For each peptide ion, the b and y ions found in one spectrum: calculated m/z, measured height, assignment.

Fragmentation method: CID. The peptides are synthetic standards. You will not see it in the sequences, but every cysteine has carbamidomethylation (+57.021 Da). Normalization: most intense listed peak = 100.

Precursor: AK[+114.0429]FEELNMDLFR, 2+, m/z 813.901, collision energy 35
314.182 = 20 b2
322.187 = 11 y2
416.714 = 1 b6++
435.271 = 24 y3
461.251 = 21 b3
473.735 = 2 b7++
519.258 = 2 y8++
550.298 = 29 y4
590.293 = 12 b4
596.769 = 1 b9++
657.313 = 1 y10++
681.339 = 22 y5
719.336 = 21 b5
726.845 = 2 b11++
778.382 = 11 y11++
795.382 = 51 y6
832.420 = 19 b6
908.466 = 39 y7
946.463 = 10 b7
1037.508 = 38 y8
1077.503 = 12 b8
1166.551 = 42 y9
1192.530 = 13 b9
1305.614 = 9 b10
1313.620 = 100 y10
1452.683 = 10 b11

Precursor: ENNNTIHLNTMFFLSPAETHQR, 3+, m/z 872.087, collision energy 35
303.178 = 5 y2
358.136 = 2 b3
371.186 = 1 y6++
412.188 = 1 b7++
419.712 = 15 y7++
440.236 = 7 y3
463.228 = 17 y8++
468.730 = 8 b8++
472.179 = 3 b4
519.770 = 4 y9++
525.752 = 4 b9++
541.284 = 12 y4
573.226 = 4 b5
576.276 = 2 b10++
593.304 = 7 y10++
641.796 = 7 b11++
666.838 = 16 y11++
670.327 = 14 y5
686.310 = 7 b6
715.330 = 15 b12++
732.359 = 7 y12++
741.364 = 21 y6
782.882 = 10 y13++
788.864 = 11 b13++
823.369 = 17 b7
838.417 = 100 y7
839.904 = 47 y14++
845.406 = 20 b14++
888.922 = 4 b15++
896.446 = 5 y15++
925.449 = 59 y8
936.453 = 6 b8
937.449 = 2 b16++
964.975 = 26 y16++
972.967 = 3 b17++
1021.517 = 7 y17++
1037.489 = 8 b18++
1038.533 = 25 y9
1050.496 = 7 b9
1072.041 = 4 y18++
1088.012 = 5 b19++
1129.063 = 5 y19++
1151.544 = 2 b10
1156.542 = 7 b20++
1185.601 = 17 y10
1220.571 = 7 b21++
1243.106 = 3 y21++
1282.584 = 8 b11
1332.670 = 9 y11
1429.653 = 7 b12
1463.710 = 2 y12
1576.721 = 3 b13
1689.805 = 4 b14
1776.837 = 2 b15

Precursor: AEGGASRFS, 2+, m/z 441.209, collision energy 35
201.087 = 46 b2
253.118 = 5 y2
258.108 = 7 b3
315.130 = 4 b4
341.169 = 7 y7++
386.167 = 10 b5
388.688 = 15 b8++
405.691 = 9 y8++
409.219 = 10 y3
473.199 = 1 b6
496.251 = 24 y4
567.289 = 9 y5
624.310 = 8 y6
629.300 = 7 b7
681.331 = 100 y7
776.369 = 4 b8

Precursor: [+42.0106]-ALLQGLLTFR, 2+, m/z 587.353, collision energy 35
175.119 = 5 y1
227.139 = 22 b2
322.187 = 53 y2
340.223 = 45 b3
417.745 = 4 y7++
423.235 = 100 y3
468.282 = 9 b4
474.287 = 22 y8++
525.303 = 40 b5
530.829 = 24 y9++
536.319 = 70 y4
638.387 = 67 b6
649.403 = 12 y5
706.425 = 87 y6
751.471 = 76 b7
834.483 = 55 y7
852.519 = 45 b8
947.567 = 4 y8
999.587 = 4 b9

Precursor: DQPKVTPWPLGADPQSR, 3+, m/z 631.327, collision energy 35
244.093 = 10 b2
284.658 = 2 b5++
469.241 = 1 b4
470.746 = 100 y9++
476.748 = 11 b8++
487.262 = 25 y4
525.274 = 28 b9++
563.786 = 2 y10++
568.309 = 14 b5
581.816 = 56 b10++
602.289 = 19 y5
610.327 = 30 b11++
612.312 = 15 y11++
645.846 = 14 b12++
662.836 = 2 y12++
669.357 = 5 b6
673.326 = 18 y6
703.359 = 23 b13++
712.370 = 2 y13++
730.348 = 66 y7
766.409 = 2 b7
776.418 = 1 y14++
815.915 = 2 b15++
824.944 = 41 y15++
843.432 = 14 y8
859.431 = 2 b16++
940.485 = 14 y9
952.489 = 51 b8
1162.625 = 2 b10

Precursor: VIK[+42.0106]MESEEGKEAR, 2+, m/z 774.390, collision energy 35
246.156 = 15 y2
365.694 = 2 b6++
375.199 = 11 y3
383.265 = 32 b3
430.215 = 1 b7++
453.220 = 2 y8++
503.294 = 3 y4
514.306 = 3 b4
517.741 = 2 y9++
560.315 = 29 y5
583.261 = 7 y10++
643.348 = 10 b5
651.816 = 2 b11++
668.314 = 100 y11++
687.334 = 3 b12++
689.358 = 23 y6
724.856 = 24 y12++
730.380 = 9 b6
818.400 = 14 y7
859.423 = 3 b7
905.432 = 50 y8
988.466 = 8 b8
1034.475 = 58 y9
1045.487 = 3 b9
1165.515 = 80 y10
1173.582 = 2 b10
1302.625 = 28 b11
1335.621 = 18 y11
1373.662 = 5 b12

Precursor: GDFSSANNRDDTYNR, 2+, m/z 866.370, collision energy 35
452.225 = 1 y3
553.273 = 34 y4
668.300 = 13 y5
780.345 = 100 y13++
783.327 = 5 y6
949.412 = 2 b9
1064.439 = 13 b10
1179.466 = 27 b11
1280.514 = 1 b12
1557.620 = 3 b14